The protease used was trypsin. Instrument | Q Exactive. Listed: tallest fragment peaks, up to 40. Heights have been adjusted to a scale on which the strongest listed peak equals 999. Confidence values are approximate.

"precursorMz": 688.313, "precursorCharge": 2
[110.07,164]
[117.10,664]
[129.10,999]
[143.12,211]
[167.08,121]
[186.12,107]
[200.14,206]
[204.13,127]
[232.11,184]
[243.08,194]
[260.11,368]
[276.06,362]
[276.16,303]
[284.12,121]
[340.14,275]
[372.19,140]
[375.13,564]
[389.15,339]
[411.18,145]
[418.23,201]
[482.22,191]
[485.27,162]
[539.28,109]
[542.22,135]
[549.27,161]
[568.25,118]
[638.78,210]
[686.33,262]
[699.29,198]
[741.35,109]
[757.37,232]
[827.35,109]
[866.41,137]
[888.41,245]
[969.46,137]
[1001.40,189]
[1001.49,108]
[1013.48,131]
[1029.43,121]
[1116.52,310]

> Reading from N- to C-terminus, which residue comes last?
Glutamate (E).

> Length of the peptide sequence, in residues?
A total of 12 residues.

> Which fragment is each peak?
375.13 [b3], 260.11 [b2], 389.15 [internal C(+57.02)DL], 1116.52 [y10], 276.16 [y2], 340.14 [internal MAH], 686.33 [y6], 888.41 [y8], 757.37 [y7], 638.78 [y11^2+], 418.23 [y4], 232.11 [a2], 110.07 [imm(H)], 549.27 [y5], 411.18 [internal AHMA], 1029.43 [b9], 827.35 [b7], 1001.49 [y9]

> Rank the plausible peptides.
1) VC(+57.02)DLMAHMAAKE 99%

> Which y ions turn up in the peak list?
y2, y4, y5, y6, y7, y8, y9, y10 and y11.

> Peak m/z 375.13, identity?
The identity of the m/z 375.13 peak is b3: the first 3 residues (VCD), charge 1+.

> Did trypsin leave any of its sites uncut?
1 skipped, after K11.

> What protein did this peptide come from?
Glyceraldehyde-3-phosphate dehydrogenase (A0A8C4DCF7), residues 353 to 364; number of other genes with the same peptide: 9.